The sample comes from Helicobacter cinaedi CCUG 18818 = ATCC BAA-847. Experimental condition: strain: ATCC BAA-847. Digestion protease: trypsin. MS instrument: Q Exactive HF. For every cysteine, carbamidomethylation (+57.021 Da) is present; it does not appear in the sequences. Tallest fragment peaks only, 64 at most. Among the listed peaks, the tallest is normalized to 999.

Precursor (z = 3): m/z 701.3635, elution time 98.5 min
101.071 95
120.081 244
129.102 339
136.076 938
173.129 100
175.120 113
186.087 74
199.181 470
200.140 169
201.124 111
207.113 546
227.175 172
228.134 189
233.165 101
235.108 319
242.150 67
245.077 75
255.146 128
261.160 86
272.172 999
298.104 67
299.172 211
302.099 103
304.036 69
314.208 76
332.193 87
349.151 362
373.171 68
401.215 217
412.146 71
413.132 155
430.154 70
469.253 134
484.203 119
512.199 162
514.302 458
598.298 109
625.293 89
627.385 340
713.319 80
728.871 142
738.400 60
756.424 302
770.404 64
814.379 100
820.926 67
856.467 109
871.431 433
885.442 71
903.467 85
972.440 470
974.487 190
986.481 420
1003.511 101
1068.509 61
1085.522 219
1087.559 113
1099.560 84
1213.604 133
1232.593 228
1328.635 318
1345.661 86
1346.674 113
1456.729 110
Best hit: YANLALKDNLDDELIEPR - 99%
PTMs: none; Monoisotopic mass: 2101.0691 Da; Explained intensity: 62%; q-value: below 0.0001; Species: Helicobacter cinaedi; Order not fixed by the main ion series: Y1-A2, A5-L6
Marked peaks:
immonium Y 136.076
y1 175.120
internal-AN 186.087
internal-LI-CO 199.181
internal-NL-CO 200.140
a2 207.113
internal-LI 227.175
internal-NL 228.134
b2 235.108
internal-DE 245.077
y2-NH3 255.146
y2 272.172
internal-ANL 299.172
b3 349.151
y3 401.215
y4 514.302
y10-H2O(2+) 598.298
y5 627.385
y12(2+) 728.871
y6 756.424
y14(2+) 820.926
y8 986.481
b9 1003.511
y9 1099.560
y10 1213.604
y11 1328.635
b12 1346.674
y12 1456.729